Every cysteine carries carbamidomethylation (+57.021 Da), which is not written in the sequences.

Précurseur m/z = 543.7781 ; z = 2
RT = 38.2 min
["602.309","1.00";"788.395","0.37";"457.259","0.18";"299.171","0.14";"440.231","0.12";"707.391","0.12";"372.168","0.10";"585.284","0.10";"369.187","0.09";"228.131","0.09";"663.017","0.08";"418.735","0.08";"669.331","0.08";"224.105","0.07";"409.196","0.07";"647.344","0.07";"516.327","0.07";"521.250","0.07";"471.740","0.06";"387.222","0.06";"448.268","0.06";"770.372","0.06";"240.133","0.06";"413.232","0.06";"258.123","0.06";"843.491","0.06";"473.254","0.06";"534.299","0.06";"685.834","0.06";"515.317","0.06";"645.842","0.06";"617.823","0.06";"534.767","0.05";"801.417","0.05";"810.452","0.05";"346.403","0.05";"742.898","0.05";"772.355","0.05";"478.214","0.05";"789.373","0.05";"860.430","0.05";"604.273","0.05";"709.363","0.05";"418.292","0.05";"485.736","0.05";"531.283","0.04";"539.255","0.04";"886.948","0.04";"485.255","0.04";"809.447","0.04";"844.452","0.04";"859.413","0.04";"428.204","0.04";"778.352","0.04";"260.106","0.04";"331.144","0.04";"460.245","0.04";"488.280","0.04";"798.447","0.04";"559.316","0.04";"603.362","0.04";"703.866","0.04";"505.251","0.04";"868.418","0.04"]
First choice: GGLAWPGCLR [65%]; something else [35%]
Precursor neutral mass: 1085.542 Da
Peak assignments: 228.131 = b3 | 299.171 = b4 | 331.144 = int GCL | 485.255 = b5 | 505.251 = y4 | 534.767 = precursor-H2O++ | 585.284 = y5-NH3 | 602.309 = y5 | 788.395 = y6 | 859.413 = y7

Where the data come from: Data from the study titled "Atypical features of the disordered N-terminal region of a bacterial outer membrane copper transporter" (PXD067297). The biological source of the sample is Caulobacter vibrioides NA1000. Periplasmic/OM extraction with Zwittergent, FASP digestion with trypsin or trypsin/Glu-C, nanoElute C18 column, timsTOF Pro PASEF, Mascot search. enzyme=trypsin. Spectra were acquired on timsTOF Pro.